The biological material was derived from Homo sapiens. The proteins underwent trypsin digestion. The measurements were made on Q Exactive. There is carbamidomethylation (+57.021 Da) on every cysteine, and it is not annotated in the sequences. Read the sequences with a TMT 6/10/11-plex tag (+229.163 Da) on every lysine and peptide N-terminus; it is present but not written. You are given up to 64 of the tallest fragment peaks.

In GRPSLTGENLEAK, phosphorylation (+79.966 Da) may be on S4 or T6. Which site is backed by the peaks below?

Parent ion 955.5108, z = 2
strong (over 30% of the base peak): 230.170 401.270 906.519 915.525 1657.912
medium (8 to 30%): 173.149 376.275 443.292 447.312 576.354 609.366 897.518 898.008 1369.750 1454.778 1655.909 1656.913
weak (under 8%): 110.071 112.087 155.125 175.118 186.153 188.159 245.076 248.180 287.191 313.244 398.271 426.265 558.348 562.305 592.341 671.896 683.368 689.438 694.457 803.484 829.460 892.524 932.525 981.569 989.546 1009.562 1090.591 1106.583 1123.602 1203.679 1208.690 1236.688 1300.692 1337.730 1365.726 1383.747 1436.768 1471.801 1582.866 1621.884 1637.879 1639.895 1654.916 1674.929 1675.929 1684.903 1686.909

The ion evidence from y8 at 1090.591 and y9 at 1203.679 matches a modified S4 and not a modification on T6. With the modification at S4, the peptide reads GRPS(ph)LTGENLEAK.

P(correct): 99%
Labelled peaks: y1 (376.28) | y2 (447.31) | y3 (576.35) | y4 (689.44) | y5 (803.48) | y6 (932.53) | y7 (989.55) | y8 (1090.59) | y9 (1203.68) | b1 (287.19) | b2 (443.29) | y3-H2O (558.35) | y11-H3PO4 (1369.75) | b2-NH3 (426.27) | b4-H3PO4 (609.37) | b8-H3PO4 (1009.56) | b9-H3PO4 (1123.60) | b9-H3PO4(2+) (562.31) | b10-H3PO4 (1236.69) | b11-H3PO4 (1365.73) | b11-H3PO4(2+) (683.37) | b12-H3PO4 (1436.77) | precursor-H3PO4(2+) (906.52) | R-NH3 immonium (112.09) | whole tag (230.17)